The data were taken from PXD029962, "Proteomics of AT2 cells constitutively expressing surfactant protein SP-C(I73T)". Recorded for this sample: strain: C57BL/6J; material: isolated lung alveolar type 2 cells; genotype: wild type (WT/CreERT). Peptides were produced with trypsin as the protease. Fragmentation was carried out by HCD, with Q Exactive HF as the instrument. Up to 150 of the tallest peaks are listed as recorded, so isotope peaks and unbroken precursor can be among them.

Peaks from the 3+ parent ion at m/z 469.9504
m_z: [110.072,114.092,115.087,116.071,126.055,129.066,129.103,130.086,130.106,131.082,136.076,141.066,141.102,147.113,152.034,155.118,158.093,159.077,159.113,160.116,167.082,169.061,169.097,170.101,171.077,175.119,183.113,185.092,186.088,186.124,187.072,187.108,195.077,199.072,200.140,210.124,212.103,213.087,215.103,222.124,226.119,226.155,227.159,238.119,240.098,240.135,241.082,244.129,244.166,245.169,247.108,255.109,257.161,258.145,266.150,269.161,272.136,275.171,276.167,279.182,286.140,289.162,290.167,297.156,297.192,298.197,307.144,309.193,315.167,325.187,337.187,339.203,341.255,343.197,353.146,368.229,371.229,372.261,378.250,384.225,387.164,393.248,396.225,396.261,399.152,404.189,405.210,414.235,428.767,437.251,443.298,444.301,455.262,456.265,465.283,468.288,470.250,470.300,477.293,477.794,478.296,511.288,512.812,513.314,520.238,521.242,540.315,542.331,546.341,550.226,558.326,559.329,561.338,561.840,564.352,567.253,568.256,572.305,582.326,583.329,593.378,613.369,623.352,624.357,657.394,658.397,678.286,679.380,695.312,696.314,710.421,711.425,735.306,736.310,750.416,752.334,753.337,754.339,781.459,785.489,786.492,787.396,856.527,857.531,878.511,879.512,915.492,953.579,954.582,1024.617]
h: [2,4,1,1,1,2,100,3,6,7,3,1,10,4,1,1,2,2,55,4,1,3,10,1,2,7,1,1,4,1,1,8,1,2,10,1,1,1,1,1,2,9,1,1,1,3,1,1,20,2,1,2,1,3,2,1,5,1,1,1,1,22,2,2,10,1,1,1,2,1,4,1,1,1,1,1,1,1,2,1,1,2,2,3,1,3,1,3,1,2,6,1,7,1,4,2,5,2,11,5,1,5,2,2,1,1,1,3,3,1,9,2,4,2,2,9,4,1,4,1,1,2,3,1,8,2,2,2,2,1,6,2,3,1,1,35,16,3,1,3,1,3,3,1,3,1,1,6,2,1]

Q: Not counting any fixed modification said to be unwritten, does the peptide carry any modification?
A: The answer is no.

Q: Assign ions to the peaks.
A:
y1: 147.11
y2: 244.17
y3: 372.26
y4: 443.30
y5: 558.33
y6: 657.39
y7: 785.49
y7++: 393.25
y8: 856.53
y8++: 428.77
y9: 953.58
y9++: 477.29
y10: 1024.62
y10++: 512.81
y11++: 561.34
b2: 159.08
b4: 384.23
b5: 455.26
b7: 623.35
y1-H2O: 129.10
y1-NH3: 130.09
y2-H2O: 226.16
y5-H2O: 540.32
y9-H2O++: 468.29
b2-H2O: 141.07
b3-H2O: 269.16
b5-H2O: 437.25
a2: 131.08
int(APA): 240.14
int(PAP): 266.15
int(VDA): 286.14
int(AKP): 297.19
int(DAK): 315.17
int(PAPA): 337.19
int(KVD): 343.20
int(AKPA): 368.23
int(PAKV): 396.26
int(AKVD): 414.24
int(PAPAK): 465.28
int(PAKVD): 511.29
int(PAPAKV): 564.35
int(PAKVDA): 582.33
y1-H2O isotope: 130.11
y2-H2O isotope: 227.16
y2 isotope: 245.17
int(AKP) isotope: 298.20
y4 isotope: 444.30
b5 isotope: 456.27
y9++ isotope: 477.79
y9++ 2nd isotope: 478.30
y10++ isotope: 513.31
y5 isotope: 559.33
y11++ isotope: 561.84
int(PAKVDA) isotope: 583.33
b7 isotope: 624.36
y6 isotope: 658.40
y7 isotope: 786.49
y8 isotope: 857.53
y9 isotope: 954.58

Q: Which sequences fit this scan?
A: SAKPAPAKVDAKPK
Match confidence: firm, 99%
Next best: none

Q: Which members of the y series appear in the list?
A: y1, y2, y3, y4, y5, y6, y7, y8, y9, y10 and y11.

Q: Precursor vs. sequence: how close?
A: Theoretical m/z 469.9488; mass error +3.4 ppm.

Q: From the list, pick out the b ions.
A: b2, b4, b5 and b7.

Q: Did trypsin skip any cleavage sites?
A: 1 missed: after K8.